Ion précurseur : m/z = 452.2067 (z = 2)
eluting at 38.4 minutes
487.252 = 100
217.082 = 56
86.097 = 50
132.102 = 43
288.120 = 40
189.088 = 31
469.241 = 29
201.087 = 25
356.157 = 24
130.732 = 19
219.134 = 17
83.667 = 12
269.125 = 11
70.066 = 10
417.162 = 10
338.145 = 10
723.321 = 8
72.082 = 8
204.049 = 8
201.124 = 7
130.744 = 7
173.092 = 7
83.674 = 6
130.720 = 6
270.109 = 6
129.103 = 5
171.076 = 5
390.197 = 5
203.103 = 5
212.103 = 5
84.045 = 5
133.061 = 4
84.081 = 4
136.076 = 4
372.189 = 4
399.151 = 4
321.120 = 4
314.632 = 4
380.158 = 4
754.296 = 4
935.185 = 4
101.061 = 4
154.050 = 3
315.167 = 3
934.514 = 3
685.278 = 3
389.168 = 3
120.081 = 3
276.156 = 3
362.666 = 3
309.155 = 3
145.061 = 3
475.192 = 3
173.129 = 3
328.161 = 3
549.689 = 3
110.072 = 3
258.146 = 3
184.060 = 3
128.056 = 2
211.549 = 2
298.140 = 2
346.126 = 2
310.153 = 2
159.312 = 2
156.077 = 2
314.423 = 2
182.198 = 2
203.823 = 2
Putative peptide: SEAEPGGGSL, 99%
Mass error: +0.8 ppm | Explained intensity: 74% | Backbone bonds with an ion: 7 of 9 | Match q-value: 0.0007 | From protein: Eukaryotic peptide chain release factor GTP-binding subunit ERF3A (GSPT1, P15170) | Stretches of unproven order: S1-E2
Assigned peaks: 487.252 [y6] | 217.082 [b2] | 86.097 [immonium L/I] | 132.102 [y1] | 288.120 [b3] | 189.088 [a2] | 469.241 [y6-H2O] | 201.087 [int(EA)] | 356.157 [int(PGGGS)] | 219.134 [y2] | 269.125 [int(PGGG)] | 70.066 [immonium P] | 417.162 [b4] | 201.124 [y2-H2O] | 173.092 [int(EA-CO)] | 270.109 [b3-H2O] | 390.197 [y5] | 212.103 [int(PGG)] | 84.045 [immonium E-H2O] | 372.189 [y5-H2O] | 399.151 [b4-H2O] | 754.296 [b9-H2O] | 315.167 [y4-H2O] | 685.278 [b8] | 389.168 [a4] | 276.156 [y3] | 145.061 [int(GS)] | 258.146 [y3-H2O] | 298.140 [int(AEP)]

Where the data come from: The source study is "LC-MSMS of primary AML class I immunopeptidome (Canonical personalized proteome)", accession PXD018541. The biological source of the sample is Homo sapiens. Sample conditions: material: xenograft tumor from NSG mouse; clinical group: acute myeloid leukemia; extract: MHC class I peptides. There was no protease digestion in this experiment. Acquired on Q Exactive HF.